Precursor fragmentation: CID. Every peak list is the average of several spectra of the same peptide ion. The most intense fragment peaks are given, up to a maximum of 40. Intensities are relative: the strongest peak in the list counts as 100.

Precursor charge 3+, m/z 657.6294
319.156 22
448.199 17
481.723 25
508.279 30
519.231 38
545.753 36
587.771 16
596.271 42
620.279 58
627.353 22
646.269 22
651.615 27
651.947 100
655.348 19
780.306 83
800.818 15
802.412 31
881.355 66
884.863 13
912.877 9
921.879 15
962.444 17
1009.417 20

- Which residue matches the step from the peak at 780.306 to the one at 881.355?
  Observed difference: 101.049. Matching residue: threonine (T). Residue mass: 101.048.

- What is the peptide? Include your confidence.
  KLEHFFC[Carbamidomethyl]QTC[Carbamidomethyl]TAEN[Deamidated]GK (confidence 99%)

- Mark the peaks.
  p-NH3(3+) 651.95 | y7 780.31 | y8 881.36 | y6 620.28 | b9(2+) 596.27 | y5 519.23 | b8(2+) 545.75 | b6 802.41 | b4 508.28 | p-H2O(3+) 651.62 | b7(2+) 481.72 | y3 319.16 | a5 627.35 | y9 1009.42 | b5 655.35 | y4 448.20 | b7 962.44 | b9-NH3(2+) 587.77 | y15(2+) 921.88 | y13(2+) 800.82 | b15(2+) 912.88

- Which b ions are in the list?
  b4, b5, b6, b7, b8, b9 and b15.

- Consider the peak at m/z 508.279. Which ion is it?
  m/z 508.279 is due to b4, that is, the first 4 residues (KLEH), charge 1+.

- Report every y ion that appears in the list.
  y3, y4, y5, y6, y7, y8, y9, y13 and y15.